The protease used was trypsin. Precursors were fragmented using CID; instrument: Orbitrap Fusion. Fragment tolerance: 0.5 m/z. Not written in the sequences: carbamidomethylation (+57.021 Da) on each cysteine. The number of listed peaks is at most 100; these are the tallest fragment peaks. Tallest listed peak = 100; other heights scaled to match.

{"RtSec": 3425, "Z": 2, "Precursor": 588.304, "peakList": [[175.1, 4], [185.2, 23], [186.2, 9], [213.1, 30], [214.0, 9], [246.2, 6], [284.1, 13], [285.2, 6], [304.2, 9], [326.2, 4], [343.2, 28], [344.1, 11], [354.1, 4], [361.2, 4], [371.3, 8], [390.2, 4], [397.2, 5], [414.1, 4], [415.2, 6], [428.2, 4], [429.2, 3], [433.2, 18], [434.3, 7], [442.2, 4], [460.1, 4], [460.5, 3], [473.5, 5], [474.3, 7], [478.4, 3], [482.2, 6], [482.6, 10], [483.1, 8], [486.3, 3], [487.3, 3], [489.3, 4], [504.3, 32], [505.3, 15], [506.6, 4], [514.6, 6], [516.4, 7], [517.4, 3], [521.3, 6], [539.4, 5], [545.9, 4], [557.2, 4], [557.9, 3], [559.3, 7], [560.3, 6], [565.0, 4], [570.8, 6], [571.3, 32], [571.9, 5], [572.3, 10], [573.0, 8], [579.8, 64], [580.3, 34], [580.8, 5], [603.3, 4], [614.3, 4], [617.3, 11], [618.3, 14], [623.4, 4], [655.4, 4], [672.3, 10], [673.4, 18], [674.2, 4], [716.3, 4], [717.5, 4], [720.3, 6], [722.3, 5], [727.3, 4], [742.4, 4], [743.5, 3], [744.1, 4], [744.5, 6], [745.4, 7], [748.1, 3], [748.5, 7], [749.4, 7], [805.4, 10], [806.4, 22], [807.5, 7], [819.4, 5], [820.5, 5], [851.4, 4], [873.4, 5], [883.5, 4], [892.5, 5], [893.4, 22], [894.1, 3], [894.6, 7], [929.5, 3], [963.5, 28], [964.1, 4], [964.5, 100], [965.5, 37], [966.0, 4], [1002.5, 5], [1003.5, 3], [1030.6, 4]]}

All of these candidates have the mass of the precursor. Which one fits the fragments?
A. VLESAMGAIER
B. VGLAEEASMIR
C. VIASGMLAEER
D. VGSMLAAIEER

C
Counting the matched b and y ions gives 6 for A, 3 for B, 17 for C and 7 for D.

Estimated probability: 0.99
Peaks accounted for:
ion	m/z
y1	175.1
y2	304.2
y3	433.2
y4	504.3
y5	617.3
y7	805.4
y8	892.5
y9	963.5
b2	213.1
b3	284.1
b4	371.3
b5	428.2
b6	559.3
b7	672.3
y3-18	415.2
a2	185.2
a4	343.2
p-18^2	579.8
y3 isotope	434.3
y4 isotope	505.3